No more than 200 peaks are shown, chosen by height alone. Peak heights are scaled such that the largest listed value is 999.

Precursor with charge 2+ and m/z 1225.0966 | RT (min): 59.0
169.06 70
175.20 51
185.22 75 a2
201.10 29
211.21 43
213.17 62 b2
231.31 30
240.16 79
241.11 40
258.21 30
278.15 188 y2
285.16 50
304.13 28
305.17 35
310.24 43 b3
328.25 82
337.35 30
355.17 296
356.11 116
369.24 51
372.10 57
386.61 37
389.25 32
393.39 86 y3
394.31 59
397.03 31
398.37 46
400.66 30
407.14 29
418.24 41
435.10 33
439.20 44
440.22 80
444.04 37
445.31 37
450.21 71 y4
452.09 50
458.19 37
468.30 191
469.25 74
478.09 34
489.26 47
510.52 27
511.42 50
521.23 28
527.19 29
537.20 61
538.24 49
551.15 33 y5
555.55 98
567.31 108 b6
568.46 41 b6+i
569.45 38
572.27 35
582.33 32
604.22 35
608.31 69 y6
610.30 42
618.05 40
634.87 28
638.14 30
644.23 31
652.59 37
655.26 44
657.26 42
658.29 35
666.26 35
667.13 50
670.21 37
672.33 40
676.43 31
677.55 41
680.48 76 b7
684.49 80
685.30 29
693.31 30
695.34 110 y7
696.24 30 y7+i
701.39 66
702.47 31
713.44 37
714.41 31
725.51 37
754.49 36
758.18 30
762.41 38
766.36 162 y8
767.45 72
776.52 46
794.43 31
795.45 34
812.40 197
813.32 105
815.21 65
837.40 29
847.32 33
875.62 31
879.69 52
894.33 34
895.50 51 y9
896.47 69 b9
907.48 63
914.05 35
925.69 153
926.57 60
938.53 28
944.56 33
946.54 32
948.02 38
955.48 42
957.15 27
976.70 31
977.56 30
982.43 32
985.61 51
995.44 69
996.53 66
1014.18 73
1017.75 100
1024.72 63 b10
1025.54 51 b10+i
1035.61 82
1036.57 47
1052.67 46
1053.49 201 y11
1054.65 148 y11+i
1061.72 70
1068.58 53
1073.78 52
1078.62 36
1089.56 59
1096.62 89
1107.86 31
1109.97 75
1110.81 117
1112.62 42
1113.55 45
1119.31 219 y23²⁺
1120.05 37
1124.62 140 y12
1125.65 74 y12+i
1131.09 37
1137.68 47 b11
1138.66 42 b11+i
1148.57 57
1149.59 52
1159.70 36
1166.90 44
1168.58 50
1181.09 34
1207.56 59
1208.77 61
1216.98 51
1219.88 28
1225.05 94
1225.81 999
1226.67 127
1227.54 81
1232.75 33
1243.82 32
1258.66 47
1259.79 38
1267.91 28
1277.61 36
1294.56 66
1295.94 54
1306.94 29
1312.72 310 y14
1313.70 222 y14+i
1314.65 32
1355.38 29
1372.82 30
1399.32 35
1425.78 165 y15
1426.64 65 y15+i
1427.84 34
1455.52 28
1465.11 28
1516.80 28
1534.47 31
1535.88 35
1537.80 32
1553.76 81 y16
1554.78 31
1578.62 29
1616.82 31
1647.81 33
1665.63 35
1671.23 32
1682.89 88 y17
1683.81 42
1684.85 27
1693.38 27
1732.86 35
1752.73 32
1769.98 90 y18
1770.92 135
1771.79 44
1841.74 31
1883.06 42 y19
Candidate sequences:
1) VIPAADLSEQISTAGTEASGTGN[+0.9840]MK (prob. 98%)
Mods: deamidation on N23
Precursor error: +3.9 ppm
Share of listed intensity explained: 26%
Cleavages seen: 18 of 24
Precursor neutral mass: 2448.179 Da
Order not shown by the fragments: V1-I2, A4-D6, S12-T13, G15-T16, M24-K25

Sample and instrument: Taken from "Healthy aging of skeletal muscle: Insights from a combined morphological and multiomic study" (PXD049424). The sample originates from Homo sapiens. Sample details: material: skeletal muscle biopsy; clinical group: healthy (no neuromuscular disorder); extract: whole tissue protein lysate, tryptic digest. Digestion enzyme: trypsin. Recorded with HCD fragmentation (instrument: Orbitrap Fusion Lumos). Low-resolution MS/MS; allow 0.5 m/z on fragment masses.